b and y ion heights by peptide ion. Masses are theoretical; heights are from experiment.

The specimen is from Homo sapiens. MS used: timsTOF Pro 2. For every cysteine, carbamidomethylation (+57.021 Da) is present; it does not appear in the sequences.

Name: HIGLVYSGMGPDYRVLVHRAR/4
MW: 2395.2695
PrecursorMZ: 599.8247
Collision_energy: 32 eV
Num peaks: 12
251.150 69 b2
520.324 61 b5
585.354 98 y9 2+
683.388 60 b6
691.394 67 y11 2+
719.905 6 y12 2+
813.936 31 y14 2+
827.441 60 b8
857.452 67 y15 2+
938.984 49 y16 2+
1045.060 70 y18 2+
1073.571 100 y19 2+

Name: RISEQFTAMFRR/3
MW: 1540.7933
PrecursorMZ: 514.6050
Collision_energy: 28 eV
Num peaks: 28
270.192 13 b2
305.168 28 y4 2+
307.666 20 b5 2+
331.220 18 y2
357.224 26 b3
381.201 24 b6 2+
391.211 22 y6 2+
431.725 21 b7 2+
464.745 23 y7 2+
467.243 34 b8 2+
478.288 22 y3
486.267 49 b4
528.774 20 y8 2+
593.295 36 y9 2+
609.329 5 y4
614.326 100 b5
636.811 27 y10 2+
680.366 10 y5
684.348 18 b11 2+
693.353 28 y11 2+
761.394 43 b6
781.414 16 y6
862.442 14 b7
928.482 12 y7
933.479 21 b8
1064.519 6 b9
1185.583 14 y9
1211.588 15 b10

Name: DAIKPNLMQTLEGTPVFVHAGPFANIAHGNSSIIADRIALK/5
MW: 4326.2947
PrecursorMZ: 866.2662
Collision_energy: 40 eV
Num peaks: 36
376.719 49 b7 2+
428.250 31 b4
444.318 44 y4
506.268 42 b9 2+
556.792 29 b10 2+
600.419 40 y5
613.334 10 b11 2+
639.346 30 b6
677.855 46 b12 2+
679.394 36 y13 2+
706.366 46 b13 2+
715.446 50 y6
747.923 42 y14 2+
752.430 55 b7
756.890 53 b14 2+
783.442 72 y15 2+
786.483 27 y7
805.416 30 b15 2+
883.471 42 b8
899.567 33 y8
932.524 98 y18 2+
1011.529 100 b9
1046.548 47 b19 2+
1054.584 73 y20 2+
1082.067 51 b20 2+
1083.095 64 y21 2+
1112.577 56 b10
1118.614 62 y22 2+
1225.661 29 b11
1232.638 71 b23 2+
1236.677 53 y24 2+
1268.157 51 b24 2+
1354.703 39 b12
1357.780 64 y13
1487.307 31 y29 2+
1512.773 28 b14

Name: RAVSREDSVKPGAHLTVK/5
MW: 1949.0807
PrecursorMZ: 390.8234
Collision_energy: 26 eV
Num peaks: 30
228.146 8 b2
246.181 25 y2
285.677 9 b5 2+
299.190 8 y5 2+
327.214 13 b3
334.708 7 y6 2+
347.229 13 y3
350.198 8 b6 2+
363.219 5 y7 2+
407.712 100 b7 2+
411.745 11 y8 2+
414.246 6 b4
451.228 59 b8 2+
460.313 2 y4
500.762 5 b9 2+
525.327 3 y10 2+
564.810 20 b10 2+
570.347 7 b5
597.372 6 y5
613.336 10 b11 2+
641.847 7 b12 2+
668.409 9 y6
677.365 6 b13 2+
699.390 3 b6
725.430 5 y7
745.895 7 b14 2+
814.417 3 b7
822.483 3 y8
901.449 3 b8
1000.517 4 b9